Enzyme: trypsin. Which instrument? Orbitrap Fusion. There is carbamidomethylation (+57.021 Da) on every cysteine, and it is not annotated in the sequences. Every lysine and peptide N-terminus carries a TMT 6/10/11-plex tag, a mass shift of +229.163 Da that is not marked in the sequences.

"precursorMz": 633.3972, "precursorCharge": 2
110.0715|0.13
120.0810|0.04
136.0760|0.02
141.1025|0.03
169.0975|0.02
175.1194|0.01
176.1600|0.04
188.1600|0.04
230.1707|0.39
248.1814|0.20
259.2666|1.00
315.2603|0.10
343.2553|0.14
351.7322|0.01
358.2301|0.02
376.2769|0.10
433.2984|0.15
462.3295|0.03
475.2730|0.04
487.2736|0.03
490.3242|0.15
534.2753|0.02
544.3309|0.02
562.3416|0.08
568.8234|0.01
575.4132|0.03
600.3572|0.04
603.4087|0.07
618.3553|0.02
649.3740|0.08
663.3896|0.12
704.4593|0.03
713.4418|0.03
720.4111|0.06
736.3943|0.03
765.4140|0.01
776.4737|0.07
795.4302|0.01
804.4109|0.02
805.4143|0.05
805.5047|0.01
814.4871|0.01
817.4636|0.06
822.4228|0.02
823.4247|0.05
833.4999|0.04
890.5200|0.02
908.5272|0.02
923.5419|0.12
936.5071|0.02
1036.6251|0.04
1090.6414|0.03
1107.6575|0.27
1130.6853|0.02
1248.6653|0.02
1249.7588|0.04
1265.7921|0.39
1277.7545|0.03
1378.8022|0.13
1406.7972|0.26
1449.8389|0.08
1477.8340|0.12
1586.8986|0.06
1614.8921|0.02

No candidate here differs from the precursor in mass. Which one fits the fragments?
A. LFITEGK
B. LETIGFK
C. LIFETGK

The answer is A. How many b and y ions does each candidate match? 12 for A, 4 for B and 8 for C.

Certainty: 99%
Matched peaks: 120.08 (immonium F), 230.17 (whole tag), 315.26 (a1), 343.26 (b1), 376.28 (y1), 433.30 (y2), 462.33 (a2), 490.32 (b2), 544.33 (y3-H2O), 562.34 (y3), 575.41 (a3), 603.41 (b3), 663.39 (y4), 704.46 (b4), 776.47 (y5), 805.50 (a5), 833.50 (b5), 890.52 (b6), 923.54 (y6), 1265.79 (precursor)